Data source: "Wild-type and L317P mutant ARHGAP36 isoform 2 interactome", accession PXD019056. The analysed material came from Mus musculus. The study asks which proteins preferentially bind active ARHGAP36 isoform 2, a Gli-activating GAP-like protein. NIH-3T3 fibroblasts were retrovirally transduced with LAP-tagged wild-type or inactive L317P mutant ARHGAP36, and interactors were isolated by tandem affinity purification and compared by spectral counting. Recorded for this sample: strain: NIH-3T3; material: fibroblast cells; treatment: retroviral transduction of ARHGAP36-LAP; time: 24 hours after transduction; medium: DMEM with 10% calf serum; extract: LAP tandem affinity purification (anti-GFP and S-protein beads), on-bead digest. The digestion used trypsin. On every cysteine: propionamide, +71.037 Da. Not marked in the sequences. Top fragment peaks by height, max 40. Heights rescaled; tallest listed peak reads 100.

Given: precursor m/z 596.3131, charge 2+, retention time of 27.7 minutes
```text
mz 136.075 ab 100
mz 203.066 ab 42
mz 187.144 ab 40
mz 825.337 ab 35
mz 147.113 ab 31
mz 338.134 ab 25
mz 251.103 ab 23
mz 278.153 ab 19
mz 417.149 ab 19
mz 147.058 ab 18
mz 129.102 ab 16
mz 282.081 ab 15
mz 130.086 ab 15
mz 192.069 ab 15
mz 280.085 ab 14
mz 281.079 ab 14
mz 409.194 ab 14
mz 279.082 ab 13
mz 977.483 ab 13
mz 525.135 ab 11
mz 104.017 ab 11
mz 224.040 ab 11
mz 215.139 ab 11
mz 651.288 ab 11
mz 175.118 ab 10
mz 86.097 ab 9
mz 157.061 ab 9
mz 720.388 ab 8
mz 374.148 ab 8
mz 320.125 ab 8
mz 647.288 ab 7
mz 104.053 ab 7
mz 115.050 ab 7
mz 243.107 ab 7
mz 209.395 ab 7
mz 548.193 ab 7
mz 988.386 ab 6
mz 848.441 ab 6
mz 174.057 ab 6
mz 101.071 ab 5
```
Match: TLEQTTLTER (90%)
PTMs: none
Chemical formula: C49H86N14O20
Monoisotopic mass: 1190.6143 Da
Precursor mass error: -2.2 ppm
Backbone bonds with an ion: 4 of 9
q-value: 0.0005
Source protein: Zinc finger protein basonuclin-1 (Bnc1, O35914)
Position in protein: 591-600
Taxon: Mus musculus
Precursor neutral mass: 1190.612 Da
Peak labels:
```text
mz 136.075 ab 100 assignment none
mz 203.066 ab 42 assignment none
mz 187.144 ab 40 assignment a2+
mz 825.337 ab 35 assignment none
mz 147.113 ab 31 assignment none
mz 338.134 ab 25 assignment none
mz 251.103 ab 23 assignment none
mz 278.153 ab 19 assignment none
mz 417.149 ab 19 assignment none
mz 147.058 ab 18 assignment none
mz 129.102 ab 16 assignment none
mz 282.081 ab 15 assignment none
mz 130.086 ab 15 assignment none
mz 192.069 ab 15 assignment none
mz 280.085 ab 14 assignment none
mz 281.079 ab 14 assignment none
mz 409.194 ab 14 assignment none
mz 279.082 ab 13 assignment none
mz 977.483 ab 13 assignment y8+
mz 525.135 ab 11 assignment none
mz 104.017 ab 11 assignment none
mz 224.040 ab 11 assignment none
mz 215.139 ab 11 assignment b2+
mz 651.288 ab 11 assignment none
mz 175.118 ab 10 assignment y1+
mz 86.097 ab 9 assignment L/I immonium
mz 157.061 ab 9 assignment none
mz 720.388 ab 8 assignment y6+
mz 374.148 ab 8 assignment none
mz 320.125 ab 8 assignment none
mz 647.288 ab 7 assignment none
mz 104.053 ab 7 assignment none
mz 115.050 ab 7 assignment none
mz 243.107 ab 7 assignment none
mz 209.395 ab 7 assignment none
mz 548.193 ab 7 assignment none
mz 988.386 ab 6 assignment none
mz 848.441 ab 6 assignment y7+
mz 174.057 ab 6 assignment none
mz 101.071 ab 5 assignment Q immonium
```